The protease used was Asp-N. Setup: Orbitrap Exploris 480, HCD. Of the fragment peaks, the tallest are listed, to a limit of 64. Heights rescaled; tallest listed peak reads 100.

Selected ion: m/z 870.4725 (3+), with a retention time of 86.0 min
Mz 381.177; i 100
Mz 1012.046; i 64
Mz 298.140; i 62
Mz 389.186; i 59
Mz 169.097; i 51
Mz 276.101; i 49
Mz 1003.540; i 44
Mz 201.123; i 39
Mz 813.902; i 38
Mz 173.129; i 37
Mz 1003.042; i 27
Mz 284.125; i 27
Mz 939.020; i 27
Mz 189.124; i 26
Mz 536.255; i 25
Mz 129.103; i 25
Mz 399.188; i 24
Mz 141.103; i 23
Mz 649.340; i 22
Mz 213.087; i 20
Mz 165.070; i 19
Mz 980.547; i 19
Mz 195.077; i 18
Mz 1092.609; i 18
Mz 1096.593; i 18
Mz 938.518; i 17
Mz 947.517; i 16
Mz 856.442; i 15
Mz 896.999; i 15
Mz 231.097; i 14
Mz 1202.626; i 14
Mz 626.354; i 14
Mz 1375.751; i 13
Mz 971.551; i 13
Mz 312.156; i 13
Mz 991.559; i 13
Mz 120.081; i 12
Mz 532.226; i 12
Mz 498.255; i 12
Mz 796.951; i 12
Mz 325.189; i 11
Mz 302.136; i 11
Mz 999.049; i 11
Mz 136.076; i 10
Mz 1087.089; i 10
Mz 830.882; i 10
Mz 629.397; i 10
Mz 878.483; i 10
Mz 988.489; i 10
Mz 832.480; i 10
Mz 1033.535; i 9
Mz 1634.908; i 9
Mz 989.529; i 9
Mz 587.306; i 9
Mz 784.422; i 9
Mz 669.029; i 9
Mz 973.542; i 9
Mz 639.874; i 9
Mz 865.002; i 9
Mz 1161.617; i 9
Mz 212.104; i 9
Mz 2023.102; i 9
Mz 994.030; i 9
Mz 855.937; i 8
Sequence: M[Oxidation]QIFIKTLTGKTITAETEPAETVA, 90%
Mods: oxidation on M1 | Mass error: +11.0 ppm | Explained intensity: 49% | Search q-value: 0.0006 | Observed mass: 2608.396 Da
Ion assignments:
  189.124 y2 +VA
  587.306 y6
  276.101 b2 +M[Oxidation]Q
  389.186 b3 +I
  536.255 b4 +F
  649.340 b5 +I
  878.483 b7 +KT
  991.559 b8 +L
  1092.609 b9 +T
  832.480 b15(2+)
  896.999 b16(2+) +E
  947.517 b17(2+) +T
  1012.046 b18(2+) +E
  212.104 b2-CH4SO
  325.189 b3-CH4SO
  938.518 b17-H2O(2+)
  1003.042 b18-H2O(2+)
  1003.540 b18-NH3(2+)
  1087.089 b20-H2O(2+)
  1202.626 b22-NH3(2+)
  284.125 internal TAE-H2O
  298.140 internal EPA
  302.136 internal TAE
  399.188 internal TEPA
  498.255 internal PAETV
  120.081 Imm-F
  939.020 b17-H2O(2+) M+1